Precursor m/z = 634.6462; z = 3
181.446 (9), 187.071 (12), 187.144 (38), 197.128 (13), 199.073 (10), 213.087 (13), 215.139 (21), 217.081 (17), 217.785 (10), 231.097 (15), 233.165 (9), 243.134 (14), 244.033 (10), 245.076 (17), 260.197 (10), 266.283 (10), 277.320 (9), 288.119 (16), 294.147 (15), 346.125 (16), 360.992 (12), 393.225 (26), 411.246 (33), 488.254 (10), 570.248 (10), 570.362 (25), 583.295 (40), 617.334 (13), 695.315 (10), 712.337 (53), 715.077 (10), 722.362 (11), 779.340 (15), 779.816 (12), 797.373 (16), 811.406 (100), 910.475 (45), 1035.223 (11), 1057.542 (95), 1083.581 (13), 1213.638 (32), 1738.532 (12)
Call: LTDETEGVFVVEGDHVR
Est. probability: 99%
Calculated mass: 1900.9167 Da
Intensity explained: 68%
Cleavages seen: 9 of 16
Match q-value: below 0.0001
Protein: Membrane fusion efflux protein, putative (CT1348, Q8KCR5)
Measured neutral mass: 1900.917 Da
Fragment assignments: 811.406 [y7], 1057.542 [y9], 712.337 [y6], 910.475 [y8], 583.295 [y5], 187.144 [a2], 411.246 [y3], 1213.638 [y11], 215.139 [b2], 217.081 [int. TD], 245.076 [int. DE], 346.125 [int. TDE], 288.119 [int. TEG], 231.097 [int. ET], 213.087 [int. ET-H2O], 197.128 [b2-H2O], 187.071 [int. EG], 722.362 [y13++], 199.073 [int. TD-H2O], 695.315 [y6-NH3]

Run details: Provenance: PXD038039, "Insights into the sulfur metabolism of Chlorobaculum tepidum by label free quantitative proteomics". Derived from Chlorobaculum tepidum TLS. Peptides were generated by digestion with trypsin. The method of fragmentation was HCD.